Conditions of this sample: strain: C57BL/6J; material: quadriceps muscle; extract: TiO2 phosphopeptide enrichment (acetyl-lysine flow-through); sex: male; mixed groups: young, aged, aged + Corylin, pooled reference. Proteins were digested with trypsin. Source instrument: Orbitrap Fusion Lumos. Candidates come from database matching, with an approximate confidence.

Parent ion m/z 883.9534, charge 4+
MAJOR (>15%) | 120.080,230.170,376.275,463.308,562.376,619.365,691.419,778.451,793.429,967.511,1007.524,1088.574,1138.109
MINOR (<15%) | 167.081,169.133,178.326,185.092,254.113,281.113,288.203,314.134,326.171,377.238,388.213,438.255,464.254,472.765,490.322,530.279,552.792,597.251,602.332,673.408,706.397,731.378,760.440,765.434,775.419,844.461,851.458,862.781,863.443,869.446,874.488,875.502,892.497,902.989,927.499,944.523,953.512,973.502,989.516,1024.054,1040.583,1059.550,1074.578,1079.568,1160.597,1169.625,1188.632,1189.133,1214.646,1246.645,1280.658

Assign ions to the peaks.
y1 +K(+229.16) at 376.275, y2 +S at 463.308, y3 +V at 562.376, y4 +E at 691.419, y5 +S at 778.451, y6 +P at 875.502, y6 2+ at 438.255, b1 +(+229.16)-F at 377.238, b2 +L at 490.322, b3 +E at 619.365, b4 +S at 706.397, b5 +S at 793.429, b6 +V at 892.497, b7 +D at 1007.524, b12 2+ at 902.989, b13 2+ +E at 967.511, b14 2+ +L at 1024.054, b15 2+ +E at 1088.574, b16 2+ +V at 1138.109, b17 2+ +T at 1188.632, y4-H2O at 673.408, y5-H2O at 760.440, y7-H3PO4 at 944.523, y7-H3PO4 2+ at 472.765, y8-H3PO4 at 1059.550, y8-H3PO4 2+ at 530.279, y9-H3PO4 at 1160.597, y18-H3PO4 2+ at 1214.646, b5-H2O at 775.419, b6-H2O at 874.488, b7-H2O at 989.516, b15-H2O 2+ at 1079.568, b19-H3PO4 2+ at 1280.658, a5 at 765.434, internal PS-H2O at 167.081, internal PS at 185.092, internal PSE at 314.134, internal PVE at 326.171, internal EDK(+229.16) at 602.332, internal EDK(+229.16)E at 731.378, internal PVEDK(+229.16)E at 927.499, imm F at 120.080, tag ion at 230.170, b17 2+ iso1 at 1189.133

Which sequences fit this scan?
(+229.16)-FLESSVDPVEDK(+229.16)ELEVTDS(+79.97)PSEVSK(+229.16)
Assignment confidence: secure, 99%

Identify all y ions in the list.
y1, y2, y3, y4, y5 and y6.